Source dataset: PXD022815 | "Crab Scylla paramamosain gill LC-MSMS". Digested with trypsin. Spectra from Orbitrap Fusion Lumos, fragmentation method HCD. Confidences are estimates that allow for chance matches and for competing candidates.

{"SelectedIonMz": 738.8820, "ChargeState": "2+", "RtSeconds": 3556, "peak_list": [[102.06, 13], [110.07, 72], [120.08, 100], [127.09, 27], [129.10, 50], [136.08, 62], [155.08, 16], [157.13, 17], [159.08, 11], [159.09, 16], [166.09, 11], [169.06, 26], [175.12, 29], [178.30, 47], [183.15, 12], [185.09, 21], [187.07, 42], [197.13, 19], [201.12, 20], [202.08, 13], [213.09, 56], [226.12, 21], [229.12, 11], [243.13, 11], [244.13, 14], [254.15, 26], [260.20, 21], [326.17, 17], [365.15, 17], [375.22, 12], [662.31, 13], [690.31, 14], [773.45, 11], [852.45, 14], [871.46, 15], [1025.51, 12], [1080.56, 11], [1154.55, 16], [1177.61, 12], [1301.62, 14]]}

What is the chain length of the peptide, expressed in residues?
A total of 13 residues.

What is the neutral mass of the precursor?
(m/z − 1.00728) × 2 = 1475.749 Da.

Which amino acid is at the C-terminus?
Leucine or isoleucine, i.e. L/I.

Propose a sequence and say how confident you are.
1. EGLPDLSNYLDKL (confidence 0.99)

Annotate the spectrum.
ion	m/z
a1	102.06
immonium Y	136.08
a2	159.08
b2-H2O	169.06
b2	187.07
y2	260.20
internal LPD	326.17
internal SNY	365.15
y3	375.22
internal PDLSNY	690.31
y7	852.45
y9	1080.56
y10	1177.61

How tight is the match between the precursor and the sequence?
Calculation gives m/z 738.8827, hence an error of -0.9 ppm.

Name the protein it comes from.
Elongation factor 2 (I6VB26), residues 839 to 851; number of other genes with the same peptide: 1.

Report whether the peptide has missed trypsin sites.
The enzyme failed to cut after K12, giving a count of 1.